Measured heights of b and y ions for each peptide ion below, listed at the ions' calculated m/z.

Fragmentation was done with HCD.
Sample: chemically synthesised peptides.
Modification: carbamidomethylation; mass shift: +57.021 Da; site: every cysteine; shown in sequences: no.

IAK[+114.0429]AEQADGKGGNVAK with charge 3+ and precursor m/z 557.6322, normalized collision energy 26
147.113 6 y1
185.128 16 b2
218.150 4 y2
314.177 4 b5^2
337.203 1 y7^2
365.714 22 y8^2
378.206 1 b6^2
413.725 1 b7^2
423.227 3 y9^2
427.266 27 b3
458.746 3 y10^2
498.303 5 b4
522.775 8 y11^2
545.304 12 y6
563.796 1 b10^2
587.297 13 y12^2
592.307 1 b11^2
622.815 83 y13^2
627.346 3 b5
677.839 4 b13^2
727.373 7 b14^2
730.421 5 y8
743.884 100 y14^2
755.405 4 b6
762.892 8 b15^2
779.403 67 y15^2
826.442 2 b7
845.448 4 y9
916.485 3 y10
941.469 8 b8
998.490 2 b9

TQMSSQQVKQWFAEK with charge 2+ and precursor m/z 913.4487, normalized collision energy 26
147.113 21 y1
230.114 89 b2
276.155 27 y2
347.193 58 y3
361.154 25 b3
448.186 16 b4
494.261 47 y4
663.277 7 b6
666.822 7 b11^2
680.340 40 y5
689.859 6 y11^2
733.375 40 y12^2
775.875 6 b13^2
791.335 31 b7
798.896 100 y13^2
808.399 46 y6
840.396 26 b14^2
862.925 21 y14^2
890.404 51 b8
936.494 81 y7
1018.499 6 b9
1035.562 28 y8
1146.557 33 b10
1163.621 27 y9
1291.679 8 y10
1332.636 20 b11
1378.711 22 y11
1465.743 26 y12
1479.705 14 b12
1596.784 16 y13

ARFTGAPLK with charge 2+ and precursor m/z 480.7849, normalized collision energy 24
147.113 52 y1
228.146 3 b2
260.197 4 y2
302.664 6 b6^2
351.190 37 b7^2
357.250 39 y3
407.732 3 b8^2
476.262 3 b4
485.308 2 y5
533.283 3 b5
586.356 2 y6
604.320 100 b6
701.373 4 b7
733.424 11 y7
814.457 89 b8

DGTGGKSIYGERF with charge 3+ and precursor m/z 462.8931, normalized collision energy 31
166.086 2 y1
173.056 12 b2
274.103 5 b3
322.187 18 y2
336.161 12 y5^2
451.230 12 y3
500.267 4 y8^2
508.251 100 y4
516.241 3 b6
528.777 4 y9^2
557.288 33 y10^2
603.273 12 b7
607.812 19 y11^2
636.323 5 y12^2
671.315 80 y5
716.357 6 b8
784.399 10 y6
871.431 23 y7

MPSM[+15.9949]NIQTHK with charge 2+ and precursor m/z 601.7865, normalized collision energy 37
147.113 75 y1
229.101 35 b2
284.172 100 y2
316.133 29 b3
385.219 82 y3
487.740 16 y8^2
513.278 65 y4
536.266 87 y9^2
577.211 10 b5
626.362 46 y5
740.405 78 y6
887.440 35 y7
974.472 91 y8
1071.525 28 y9

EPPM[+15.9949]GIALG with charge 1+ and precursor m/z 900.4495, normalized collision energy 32
227.103 11 b2
324.155 11 b3
471.191 14 b4
528.212 14 b5
577.301 23 y6
641.296 31 b6
674.354 100 y7
712.333 25 b7
771.407 20 y8
825.417 27 b8

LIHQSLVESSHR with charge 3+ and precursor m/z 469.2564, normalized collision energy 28
175.119 10 y1
227.175 4 b2
243.625 14 y4^2
290.166 3 b5^2
308.146 9 y5^2
312.178 6 y2
346.708 7 b6^2
357.680 13 y6^2
364.234 10 b3
396.242 1 b7^2
399.210 18 y3
457.738 2 y8^2
460.764 5 b8^2
486.242 70 y4
492.293 6 b4
521.767 8 y9^2
579.325 26 b5
590.297 55 y10^2
615.284 100 y5
646.839 4 y11^2
692.409 43 b6
714.353 26 y6
791.477 15 b7
827.437 3 y7
914.469 8 y8
920.520 4 b8
1042.528 3 y9

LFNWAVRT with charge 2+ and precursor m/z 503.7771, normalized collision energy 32
120.066 13 y1
261.160 17 b2
276.167 8 y2
375.235 8 y3
446.272 33 y4
447.235 6 y7^2
632.352 30 y5
746.394 100 y6
893.463 25 y7

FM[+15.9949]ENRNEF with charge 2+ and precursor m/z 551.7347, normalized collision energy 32
166.086 16 y1
295.111 13 b2
404.674 6 b6^2
424.154 3 b3
469.195 9 b7^2
478.201 5 y7^2
565.273 7 y4
679.316 29 y5
694.298 3 b5
808.358 100 y6
937.383 12 b7
955.394 20 y7